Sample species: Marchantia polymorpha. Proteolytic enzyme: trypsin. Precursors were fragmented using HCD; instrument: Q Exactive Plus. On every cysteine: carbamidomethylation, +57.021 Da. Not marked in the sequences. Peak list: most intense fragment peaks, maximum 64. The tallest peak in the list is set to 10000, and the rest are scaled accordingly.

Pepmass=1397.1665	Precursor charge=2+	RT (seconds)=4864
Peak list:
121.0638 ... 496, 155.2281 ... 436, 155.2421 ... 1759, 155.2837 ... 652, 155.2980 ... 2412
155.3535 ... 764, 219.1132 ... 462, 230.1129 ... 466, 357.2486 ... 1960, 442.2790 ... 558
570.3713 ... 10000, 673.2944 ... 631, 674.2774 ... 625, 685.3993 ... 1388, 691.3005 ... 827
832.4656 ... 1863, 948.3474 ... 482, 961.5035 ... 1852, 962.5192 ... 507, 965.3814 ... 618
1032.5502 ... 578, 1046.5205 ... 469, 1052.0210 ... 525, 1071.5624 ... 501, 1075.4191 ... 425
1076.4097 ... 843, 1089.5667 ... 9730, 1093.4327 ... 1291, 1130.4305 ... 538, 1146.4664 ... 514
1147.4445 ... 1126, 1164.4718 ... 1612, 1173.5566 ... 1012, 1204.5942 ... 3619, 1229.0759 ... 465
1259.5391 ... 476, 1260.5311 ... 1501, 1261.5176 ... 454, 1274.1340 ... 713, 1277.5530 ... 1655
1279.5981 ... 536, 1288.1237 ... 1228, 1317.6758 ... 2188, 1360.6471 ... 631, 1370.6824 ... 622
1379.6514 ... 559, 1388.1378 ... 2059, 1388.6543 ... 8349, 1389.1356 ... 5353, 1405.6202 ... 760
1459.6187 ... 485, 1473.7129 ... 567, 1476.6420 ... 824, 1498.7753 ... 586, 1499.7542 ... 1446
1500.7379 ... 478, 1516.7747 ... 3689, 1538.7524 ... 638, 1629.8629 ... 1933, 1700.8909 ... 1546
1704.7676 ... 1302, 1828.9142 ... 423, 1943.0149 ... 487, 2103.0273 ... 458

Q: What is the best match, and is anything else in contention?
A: FATQNECNQAIQALDGAEFDGRPLK
Confidence in the match: firm, 99%

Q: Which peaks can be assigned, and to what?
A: b2 (219.1132), int(TQ) (230.1129), y3 (357.2486), y5 (570.3713), b6-H2O (673.2944), b6-NH3 (674.2774), y6 (685.3993), b6 (691.3005), y7 (832.4656), b8-NH3 (948.3474), y8 (961.5035), b8 (965.3814), y9 (1032.5502), y19++ (1052.0210), y10-H2O (1071.5624), b9-H2O (1075.4191), b9-NH3 (1076.4097), y10 (1089.5667), b9 (1093.4327), b10-H2O (1146.4664), b10-NH3 (1147.4445), b10 (1164.4718), y21++ (1173.5566), y11 (1204.5942), y22-NH3++ (1229.0759), b11-H2O (1259.5391), b11-NH3 (1260.5311), b11 (1277.5530), y23-NH3++ (1279.5981), y23++ (1288.1237), y12 (1317.6758), parent-NH3++ (1388.6543), b12 (1405.6202), b13-NH3 (1459.6187), b13 (1476.6420), y14-H2O (1498.7753), y14-NH3 (1499.7542), y14 (1516.7747), y15 (1629.8629), y16 (1700.8909), b15 (1704.7676), y18 (1943.0149), y19 (2103.0273)

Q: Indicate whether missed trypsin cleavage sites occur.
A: No.

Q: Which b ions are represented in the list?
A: b2, b6, b8, b9, b10, b11, b12, b13 and b15.

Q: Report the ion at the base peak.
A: It is y5 at m/z 570.3713: the last 5 residues (GRPLK), charge 1+.